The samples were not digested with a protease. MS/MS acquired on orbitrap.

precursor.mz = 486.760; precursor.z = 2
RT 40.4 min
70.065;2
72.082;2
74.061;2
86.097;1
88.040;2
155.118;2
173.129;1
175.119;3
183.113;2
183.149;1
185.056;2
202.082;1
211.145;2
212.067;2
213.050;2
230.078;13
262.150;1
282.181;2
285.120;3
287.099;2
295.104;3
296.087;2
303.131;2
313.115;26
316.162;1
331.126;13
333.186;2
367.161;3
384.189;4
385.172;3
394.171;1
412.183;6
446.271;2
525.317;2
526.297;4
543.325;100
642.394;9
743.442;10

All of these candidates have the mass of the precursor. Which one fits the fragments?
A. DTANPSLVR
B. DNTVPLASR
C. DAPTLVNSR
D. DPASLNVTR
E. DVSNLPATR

Choose B, DNTVPLASR. The matched b and y ions number 1 for A, 9 for B, 3 for C, 1 for D and 1 for E.

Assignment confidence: confident
Assignments:
m/z 175.119: y(1)
m/z 262.150: y(2)
m/z 333.186: y(3)
m/z 446.271: y(4)
m/z 543.325: y(5)
m/z 642.394: y(6)
m/z 743.442: y(7)
m/z 230.078: b(2)
m/z 331.126: b(3)
m/z 316.162: y(3)-NH3
m/z 525.317: y(5)-H2O
m/z 526.297: y(5)-NH3
m/z 212.067: b(2)-H2O
m/z 213.050: b(2)-NH3
m/z 313.115: b(3)-H2O
m/z 412.183: b(4)-H2O
m/z 88.040: a(1)
m/z 202.082: a(2)
m/z 303.131: a(3)
m/z 183.149: internal-PL-CO
m/z 211.145: internal-PL
m/z 282.181: internal-PLA
m/z 70.065: Imm-P
m/z 72.082: Imm-V
m/z 74.061: Imm-T
m/z 86.097: Imm-L/I